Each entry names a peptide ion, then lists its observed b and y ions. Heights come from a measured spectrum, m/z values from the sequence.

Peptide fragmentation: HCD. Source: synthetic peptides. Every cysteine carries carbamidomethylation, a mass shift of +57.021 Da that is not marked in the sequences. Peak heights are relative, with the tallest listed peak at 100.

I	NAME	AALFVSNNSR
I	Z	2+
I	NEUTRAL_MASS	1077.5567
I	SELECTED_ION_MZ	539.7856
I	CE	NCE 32
#Product m/z,RelativeIntensity,label
143.081,15,b(2)
175.119,6,y(1)
256.166,45,b(3)
262.151,3,y(2)
338.672,1,y(6)^2
376.194,7,y(3)
403.234,9,b(4)
412.206,3,y(7)^2
468.749,2,y(8)^2
490.237,17,y(4)
502.302,1,b(5)
577.269,94,y(5)
676.337,100,y(6)
823.406,79,y(7)
936.490,12,y(8)
1007.527,1,y(9)
END

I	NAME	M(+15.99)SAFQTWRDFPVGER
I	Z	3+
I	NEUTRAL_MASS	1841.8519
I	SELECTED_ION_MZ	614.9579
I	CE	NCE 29
#Product m/z,RelativeIntensity,label
175.119,14,y(1)
235.075,38,b(2)
279.156,14,y(5)^2
306.112,18,b(3)
352.690,1,y(6)^2
361.183,8,y(3)
453.180,2,b(4)
460.251,8,y(4)
488.254,8,y(8)^2
557.304,45,y(5)
570.251,2,b(9)^2
581.294,22,y(9)^2
631.817,47,y(10)^2
695.847,74,y(11)^2
704.373,19,y(6)
769.381,100,y(12)^2
804.900,83,y(13)^2
819.400,5,y(7)
848.416,51,y(14)^2
END

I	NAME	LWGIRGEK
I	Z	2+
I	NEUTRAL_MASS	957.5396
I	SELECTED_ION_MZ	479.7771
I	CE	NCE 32
#Product m/z,RelativeIntensity,label
147.113,7,y(1)
300.171,10,b(2)
330.195,1,y(6)^2
333.177,1,y(3)
357.192,2,b(3)
423.235,28,y(7)^2
489.278,3,y(4)
602.362,3,y(5)
626.377,2,b(5)
659.383,100,y(6)
812.441,6,b(7)
845.463,35,y(7)
END

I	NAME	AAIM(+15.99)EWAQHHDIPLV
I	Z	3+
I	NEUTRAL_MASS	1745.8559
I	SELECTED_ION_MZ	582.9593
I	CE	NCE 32
#Product m/z,RelativeIntensity,label
118.086,32,y(1)
143.081,9,b(2)
231.170,7,y(2)
256.166,10,b(3)
328.223,22,y(3)
403.201,6,b(4)
532.244,4,b(5)
653.785,100,b(11)^2
710.327,62,b(12)^2
718.323,3,b(6)
758.854,12,b(13)^2
815.396,6,b(14)^2
1054.477,2,b(9)
END

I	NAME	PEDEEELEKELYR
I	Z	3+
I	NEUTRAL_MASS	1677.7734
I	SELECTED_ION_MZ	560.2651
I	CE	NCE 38
#Product m/z,RelativeIntensity,label
175.119,77,y(1)
227.103,39,b(2)
338.182,36,y(2)
342.130,37,b(3)
354.706,16,y(5)^2
451.266,57,y(3)
471.172,22,b(4)
475.769,6,y(7)^2
540.290,14,y(8)^2
580.309,100,y(4)
600.215,26,b(5)
604.812,5,y(9)^2
669.333,15,y(10)^2
708.404,98,y(5)
726.846,19,y(11)^2
729.257,28,b(6)
837.446,85,y(6)
950.531,48,y(7)
1079.573,28,y(8)
1208.616,13,y(9)
END

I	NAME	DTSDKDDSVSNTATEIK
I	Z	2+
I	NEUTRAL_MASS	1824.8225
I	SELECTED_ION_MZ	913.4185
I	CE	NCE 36
#Product m/z,RelativeIntensity,label
147.113,76,y(1)
217.082,45,b(2)
260.197,100,y(2)
304.114,4,b(3)
389.239,25,y(3)
419.141,13,b(4)
490.287,61,y(4)
547.236,17,b(5)
561.324,36,y(5)
633.260,27,b(12)^2
662.263,41,b(6)
662.372,23,y(6)
704.352,25,y(13)^2
719.302,10,b(14)^2
761.865,11,y(14)^2
776.415,24,y(7)
777.290,37,b(7)
805.381,14,y(15)^2
855.905,7,y(16)^2
863.447,92,y(8)
864.322,15,b(8)
962.515,24,y(9)
963.390,32,b(9)
1049.547,42,y(10)
1050.422,4,b(10)
1164.574,32,y(11)
1265.513,3,b(12)
1279.601,55,y(12)
1407.696,11,y(13)
END

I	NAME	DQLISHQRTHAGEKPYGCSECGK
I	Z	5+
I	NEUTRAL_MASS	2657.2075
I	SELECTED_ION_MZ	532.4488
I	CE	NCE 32
#Product m/z,RelativeIntensity,label
147.113,13,y(1)
204.134,17,y(2)
244.093,80,b(2)
290.623,4,y(5)^2
357.177,9,b(3)
364.165,40,y(3)
370.639,4,y(6)^2
493.208,12,y(4)
529.208,24,y(9)^2
540.283,9,b(9)^2
580.240,34,y(5)
593.255,6,y(10)^2
612.942,12,y(16)^3
655.628,29,y(17)^3
686.287,21,y(12)^2
701.315,25,y(18)^3
721.806,16,y(13)^2
730.325,100,y(19)^3
737.363,5,b(13)^2
740.270,10,y(6)
768.020,14,y(20)^3
797.292,29,y(7)
960.355,13,y(8)
1057.408,33,y(9)
END

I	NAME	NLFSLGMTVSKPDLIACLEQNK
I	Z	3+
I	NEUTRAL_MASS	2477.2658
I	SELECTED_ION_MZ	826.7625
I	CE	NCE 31
#Product m/z,RelativeIntensity,label
147.113,19,y(1)
228.134,100,b(2)
261.156,30,y(2)
375.203,68,b(3)
389.214,18,y(3)
462.235,17,b(4)
518.257,21,y(4)
575.319,6,b(5)
631.341,19,y(5)
632.340,9,b(6)
650.832,9,y(11)^2
714.879,13,y(12)^2
758.395,20,y(13)^2
791.372,25,y(6)
807.930,17,y(14)^2
858.453,29,y(15)^2
862.409,60,y(7)
864.428,5,b(8)
923.974,21,y(16)^2
924.473,17,b(17)^2
952.484,92,y(17)^2
975.493,18,y(8)
1009.026,31,y(18)^2
1052.542,71,y(19)^2
1088.577,11,y(9)
1109.566,4,b(20)^2
1126.077,86,y(20)^2
1203.604,7,y(10)
1300.657,93,y(11)
1390.703,4,b(13)
1428.752,8,y(12)
1515.784,24,y(13)
1614.852,6,y(14)
1715.900,5,y(15)
END